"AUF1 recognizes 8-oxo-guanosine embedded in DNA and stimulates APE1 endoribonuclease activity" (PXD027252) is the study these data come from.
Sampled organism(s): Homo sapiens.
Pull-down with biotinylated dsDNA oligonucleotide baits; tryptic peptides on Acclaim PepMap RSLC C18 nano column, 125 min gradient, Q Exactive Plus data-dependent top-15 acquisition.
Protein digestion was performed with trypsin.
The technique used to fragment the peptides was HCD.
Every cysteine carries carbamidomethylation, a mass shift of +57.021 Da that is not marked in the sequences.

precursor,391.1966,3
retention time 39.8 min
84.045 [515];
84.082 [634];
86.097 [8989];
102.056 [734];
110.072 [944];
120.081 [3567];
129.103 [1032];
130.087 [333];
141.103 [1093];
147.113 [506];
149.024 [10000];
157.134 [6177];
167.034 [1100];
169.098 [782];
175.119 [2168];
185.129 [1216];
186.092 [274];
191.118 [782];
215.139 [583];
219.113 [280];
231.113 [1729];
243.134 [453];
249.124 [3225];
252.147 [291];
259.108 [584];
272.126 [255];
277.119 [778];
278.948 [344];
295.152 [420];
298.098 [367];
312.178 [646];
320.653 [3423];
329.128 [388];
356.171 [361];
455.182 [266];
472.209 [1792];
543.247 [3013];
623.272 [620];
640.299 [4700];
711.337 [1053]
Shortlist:
#1 ALEFAPACHR (0.99)
Precursor mass error: +6.4 ppm
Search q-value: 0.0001
From protein: DnaJ homolog subfamily C member 7 (DNAJC7, Q99615)
Position in protein: 168-177
Taxon: Homo sapiens
Marked peaks: 84.045 [Imm-E-H2O] | 86.097 [Imm-L/I] | 102.056 [Imm-E] | 110.072 [Imm-H] | 120.081 [Imm-F] | 141.103 [int AP-CO] | 157.134 [a2] | 169.098 [int AP] | 175.119 [y1] | 185.129 [b2] | 191.118 [int FA-CO] | 215.139 [int LE-CO] | 219.113 [int FA] | 243.134 [int LE] | 249.124 [int EF-CO] | 259.108 [int EF-H2O] | 272.126 [y4(2+)] | 277.119 [int EF] | 295.152 [y2-NH3] | 298.098 [int CH] | 312.178 [y2] | 320.653 [y5(2+)] | 329.128 [int PAC] | 356.171 [y6(2+)] | 455.182 [y3-NH3] | 472.209 [y3] | 543.247 [y4] | 623.272 [y5-NH3] | 640.299 [y5] | 711.337 [y6]